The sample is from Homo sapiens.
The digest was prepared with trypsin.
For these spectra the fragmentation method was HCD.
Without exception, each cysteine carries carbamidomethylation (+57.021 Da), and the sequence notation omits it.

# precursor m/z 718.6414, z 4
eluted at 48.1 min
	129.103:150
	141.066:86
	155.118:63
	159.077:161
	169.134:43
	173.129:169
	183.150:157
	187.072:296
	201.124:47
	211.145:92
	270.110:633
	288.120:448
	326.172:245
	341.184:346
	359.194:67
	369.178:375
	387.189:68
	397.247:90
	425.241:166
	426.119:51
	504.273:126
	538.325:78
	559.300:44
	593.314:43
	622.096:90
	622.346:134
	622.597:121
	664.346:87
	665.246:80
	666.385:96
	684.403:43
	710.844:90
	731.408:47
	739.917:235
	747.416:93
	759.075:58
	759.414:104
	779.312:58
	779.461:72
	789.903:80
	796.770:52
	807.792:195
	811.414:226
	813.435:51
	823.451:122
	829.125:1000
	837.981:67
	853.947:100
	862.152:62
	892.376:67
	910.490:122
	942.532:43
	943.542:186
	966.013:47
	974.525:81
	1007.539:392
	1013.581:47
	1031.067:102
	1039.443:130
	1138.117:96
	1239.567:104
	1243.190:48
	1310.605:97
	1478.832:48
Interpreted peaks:
593.31: y5
664.35: y6 +A
910.49: y8 +VF
1007.54: y9 +P
504.27: y9 2+
789.90: y14 2+
853.95: y15 2+ +K
974.53: y17 2+ +QI
1138.12: y20 2+ +DVL
759.08: y20 3+
796.77: y21 3+ +L
1243.19: y22 2+ +P
829.13: y22 3+
862.15: y23 3+ +V
187.07: b2 +GE
288.12: b3 +T
387.19: b4 +V
811.41: b8
622.35: b17 3+
1031.07: b19 2+ +PV
747.42: y7-CH4SO
943.54: y9-CH4SO
559.30: y10-H2O 2+
966.01: y17-NH3 2+
270.11: b3-H2O
369.18: b4-H2O
731.41: b14-H2O 2+
159.08: a2
359.19: a4
173.13: int(TV-CO)
183.15: int(PL-CO)
201.12: int(TV)
211.15: int(PL)
326.17: int(PLD)
425.24: int(VPLD)
538.33: int(PLDVL)
666.39: int(PLDVLQ)
759.41: y20 3+ isotope
Best candidate: GETVPLDVLQIKGEKEQPVFAM[Oxidation]TGLR
Est. probability: 0.99
PTMs: oxidation on M22
Chemical formula: C127H211N33O40S
Calculated mass: 2870.5212 Da
Error: +5.3 ppm
Intensity explained: 71%
Protein match: Acylglycerol kinase, mitochondrial (AGK, Q53H12)
Order not fixed by the main ion series: G1-E2, D7-V8, Q10-I11, G13-Q17, M22-R26